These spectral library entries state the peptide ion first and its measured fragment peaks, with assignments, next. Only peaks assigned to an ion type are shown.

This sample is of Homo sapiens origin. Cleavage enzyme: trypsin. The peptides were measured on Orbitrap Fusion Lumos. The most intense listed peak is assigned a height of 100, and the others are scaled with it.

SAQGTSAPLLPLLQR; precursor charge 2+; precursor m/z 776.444
175.12 5 y1
287.14 5 b3
626.40 24 y5
739.47 7 y6
949.62 100 y8
1020.65 18 y9
1107.68 29 y10
1208.73 7 y11
1265.76 24 y12
Estimated probability: 0.99

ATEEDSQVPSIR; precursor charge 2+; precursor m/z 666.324
145.10 9 a2
155.08 14 b2-H2O
173.09 8 b2
175.12 12 y1
203.10 3 int. TE-CO
213.09 3 int. TE-H2O
231.10 7 int. TE
241.08 5 int. EE-H2O
259.09 4 int. EE
284.12 15 b3-H2O
302.14 4 b3
375.23 7 y3
455.26 6 y4-NH3
472.29 100 y4
475.16 3 int. TEED
571.36 24 y5
699.41 12 y6
761.29 4 b7
786.44 29 y7
901.47 41 y8
1012.52 4 y9-H2O
1030.51 34 y9
1141.54 5 y10-H2O
1159.55 22 y10
Estimated probability: 0.99